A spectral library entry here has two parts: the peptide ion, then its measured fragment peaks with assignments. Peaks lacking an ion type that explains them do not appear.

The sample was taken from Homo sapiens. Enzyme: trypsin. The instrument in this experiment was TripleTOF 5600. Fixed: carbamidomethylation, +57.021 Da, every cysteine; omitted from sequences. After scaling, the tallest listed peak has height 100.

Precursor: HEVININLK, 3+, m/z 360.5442
* 239.11 -> 4 = a2
* 240.13 -> 3 = b4++
* 242.18 -> 1 = y2-H2O
* 244.16 -> 3 = y4++
* 249.10 -> 4 = b2-H2O
* 260.19 -> 13 = y2
* 267.11 -> 30 = b2
* 297.16 -> 3 = b5++
* 301.18 -> 2 = y5++
* 338.18 -> 2 = a3
* 342.17 -> 3 = int NIN
* 348.17 -> 43 = b3-H2O
* 354.87 -> 3 = precursor-NH3+++
* 357.21 -> 6 = y3-NH3
* 366.18 -> 100 = b3
* 374.24 -> 36 = y3
* 479.26 -> 32 = b4
* 487.33 -> 34 = y4
* 565.31 -> 2 = a5
* 584.34 -> 38 = y5-NH3
* 593.31 -> 37 = b5
* 601.37 -> 64 = y5
* 697.42 -> 2 = y6-NH3
* 706.38 -> 1 = b6
Confidence: good, 90%

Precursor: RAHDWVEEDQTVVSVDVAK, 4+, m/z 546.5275
* 102.05 -> 20 = E immonium
* 110.07 -> 27 = H immonium
* 159.09 -> 16 = W immonium
* 218.15 -> 20 = y2
* 302.13 -> 34 = int SVD
* 317.22 -> 18 = y3
* 333.66 -> 20 = b5++
* 365.20 -> 21 = b3
* 383.20 -> 14 = b6++
* 401.20 -> 20 = int VSVD
* 447.72 -> 21 = b7++
* 480.23 -> 20 = b4
* 512.24 -> 23 = b8++
* 531.31 -> 27 = y5
* 618.34 -> 57 = y6
* 633.78 -> 16 = b10++
* 666.32 -> 46 = b5
* 675.30 -> 18 = b11-H2O++
* 684.31 -> 19 = b11++
* 717.41 -> 100 = y7
* 747.38 -> 30 = b6-H2O
* 894.41 -> 24 = b7
* 917.53 -> 13 = y9
* 1023.47 -> 16 = b8
* 1138.48 -> 13 = b9
Confidence: firm, 99%

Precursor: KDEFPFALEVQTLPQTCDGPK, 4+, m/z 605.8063
* 84.05 -> 3 = E-H2O immonium
* 86.10 -> 12 = L/I immonium
* 120.08 -> 5 = F immonium
* 226.12 -> 3 = b2-H2O
* 243.14 -> 3 = int LE
* 301.19 -> 11 = y3
* 309.15 -> 3 = b5++
* 373.18 -> 3 = b3
* 416.22 -> 4 = y4
* 418.21 -> 3 = b7++
* 429.25 -> 3 = int PFAL
* 443.20 -> 3 = y8-NH3++
* 451.71 -> 15 = y8++
* 520.25 -> 20 = b4
* 539.28 -> 2 = b9++
* 576.24 -> 3 = y5
* 589.30 -> 2 = a5
* 602.22 -> 5 = int PQTCD
* 617.28 -> 2 = b5
* 677.29 -> 6 = y6
* 694.36 -> 3 = b12-H2O++
* 764.36 -> 9 = b6
* 788.33 -> 3 = y7-NH3
* 835.41 -> 31 = b7
* 884.40 -> 4 = y8-H2O
* 902.42 -> 100 = y8
* 948.50 -> 7 = b8
* 1015.53 -> 3 = y18-H2O++
* 1077.53 -> 6 = b9
* 1176.59 -> 4 = b10
Confidence: firm, 99%